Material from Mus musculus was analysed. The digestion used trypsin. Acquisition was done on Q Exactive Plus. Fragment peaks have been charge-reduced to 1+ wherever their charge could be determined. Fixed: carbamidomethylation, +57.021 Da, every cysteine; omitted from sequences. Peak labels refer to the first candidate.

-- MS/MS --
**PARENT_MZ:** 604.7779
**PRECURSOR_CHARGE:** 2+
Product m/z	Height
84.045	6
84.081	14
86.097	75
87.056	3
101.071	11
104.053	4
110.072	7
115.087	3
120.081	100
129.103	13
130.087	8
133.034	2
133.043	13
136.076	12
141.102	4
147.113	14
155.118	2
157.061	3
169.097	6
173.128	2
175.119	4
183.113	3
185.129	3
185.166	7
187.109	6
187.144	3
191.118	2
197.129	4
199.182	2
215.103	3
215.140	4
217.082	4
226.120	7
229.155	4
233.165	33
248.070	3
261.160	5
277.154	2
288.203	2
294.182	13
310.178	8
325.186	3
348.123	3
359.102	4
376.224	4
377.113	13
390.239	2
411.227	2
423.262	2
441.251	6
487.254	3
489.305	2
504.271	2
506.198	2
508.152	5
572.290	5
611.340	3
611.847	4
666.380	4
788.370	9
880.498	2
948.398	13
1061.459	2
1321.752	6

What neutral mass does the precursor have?
Subtract 1.00728 from the m/z and multiply the result by 2: 1207.541 Da.

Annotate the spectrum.
147.113 y1 +K | 294.182 y2 +F | 441.251 y3 +F | 572.290 y4 +M | 788.370 y6 +SE | 948.398 y7 +C | 261.160 b2 +FL | 129.103 y1-H2O | 130.087 y1-NH3 | 277.154 y2-NH3 | 233.165 a2 | 217.082 int. SE | 248.070 int. CS | 348.123 int. SEM | 359.102 int. CSE-H2O | 377.113 int. CSE | 508.152 int. CSEM | 84.045 imm. E-H2O | 84.081 imm. K-NH3 | 86.097 imm. L/I | 104.053 imm. M | 120.081 imm. F | 133.043 imm. C(cam)

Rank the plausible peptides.
FLCSEMFFK - firm, 99%

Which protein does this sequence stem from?
Actin-like protein 7A (Actl7a, Q9QY84), residues 321 to 329.

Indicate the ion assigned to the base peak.
m/z 120.081 represents imm. F, namely the immonium ion of phenylalanine.

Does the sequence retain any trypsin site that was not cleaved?
No.